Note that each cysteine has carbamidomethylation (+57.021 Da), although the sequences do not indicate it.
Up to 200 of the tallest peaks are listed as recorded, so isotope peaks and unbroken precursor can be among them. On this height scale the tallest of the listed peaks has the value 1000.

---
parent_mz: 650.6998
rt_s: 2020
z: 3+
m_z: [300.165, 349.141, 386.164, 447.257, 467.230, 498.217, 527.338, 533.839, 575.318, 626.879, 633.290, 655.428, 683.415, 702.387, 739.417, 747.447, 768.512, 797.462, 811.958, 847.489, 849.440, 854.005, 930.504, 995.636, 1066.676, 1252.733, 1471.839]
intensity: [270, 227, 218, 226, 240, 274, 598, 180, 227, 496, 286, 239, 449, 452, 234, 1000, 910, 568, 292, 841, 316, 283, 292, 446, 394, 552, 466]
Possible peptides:
#1 GAGAAEGAIDAANILKPALAR, confident, 99%
PTMs: none
Theoretical neutral mass: 1949.0694 Da
Share of listed intensity explained: 58%
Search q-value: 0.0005
Precursor neutral mass: 1949.078 Da
Cleavage: one end was not made by the enzyme
Residues whose order the peaks leave open: G1-A4, G7-A8, D10-A11, N13-I14, P17-R21
What each peak is:
- 527.338: y5
- 655.428: y6 +K
- 768.512: y7 +L
- 995.636: y9 +NI
- 1066.676: y10 +A
- 533.839: y10^2
- 1252.733: y12 +DA
- 626.879: y12^2
- 683.415: y13^2 +I
- 747.447: y15^2 +GA
- 811.958: y16^2 +E
- 847.489: y17^2 +A

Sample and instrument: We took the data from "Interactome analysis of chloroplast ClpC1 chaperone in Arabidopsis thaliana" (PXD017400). The sample was prepared from Arabidopsis thaliana. Sample conditions: material: rosette leaf, StrepTactin affinity eluate. Protein digestion was performed with trypsin. Source instrument: Q Exactive.